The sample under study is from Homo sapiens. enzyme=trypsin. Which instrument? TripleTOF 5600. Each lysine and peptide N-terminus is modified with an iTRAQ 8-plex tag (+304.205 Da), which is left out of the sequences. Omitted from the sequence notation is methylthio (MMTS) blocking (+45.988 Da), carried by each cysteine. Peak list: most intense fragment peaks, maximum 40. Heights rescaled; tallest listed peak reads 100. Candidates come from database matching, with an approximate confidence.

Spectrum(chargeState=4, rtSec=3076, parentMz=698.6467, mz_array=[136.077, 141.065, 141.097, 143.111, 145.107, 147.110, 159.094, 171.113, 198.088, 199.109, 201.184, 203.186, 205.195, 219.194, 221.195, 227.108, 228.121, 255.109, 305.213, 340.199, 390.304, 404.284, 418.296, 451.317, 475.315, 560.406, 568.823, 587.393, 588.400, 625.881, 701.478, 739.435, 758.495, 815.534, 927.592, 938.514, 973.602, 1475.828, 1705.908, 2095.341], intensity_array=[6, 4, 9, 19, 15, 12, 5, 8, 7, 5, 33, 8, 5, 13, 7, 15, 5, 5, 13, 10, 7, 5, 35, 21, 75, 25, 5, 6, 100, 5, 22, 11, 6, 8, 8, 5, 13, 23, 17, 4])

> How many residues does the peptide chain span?
21 residues in total.

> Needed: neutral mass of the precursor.
In daltons, 2790.558, from (m/z − 1.00728) × 4.

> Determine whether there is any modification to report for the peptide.
No modification to report.

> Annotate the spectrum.
451.317: y1
568.823: y7++
1475.828: y10
1705.908: y12
938.514: y14++
418.296: b1
475.315: b2
588.400: b3
701.478: b4
758.495: b5
815.534: b6
973.602: b8
390.304: a1
560.406: a3
171.113: int GI
305.213: intact tag

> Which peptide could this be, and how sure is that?
IGIIGGTGLDDPEILEGRTEK
Match probability: 99%

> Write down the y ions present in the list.
y1, y7, y10, y12 and y14.

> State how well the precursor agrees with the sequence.
From the calculated m/z, 698.6470, an error of -0.4 ppm follows.

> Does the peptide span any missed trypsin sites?
1 found, after R18.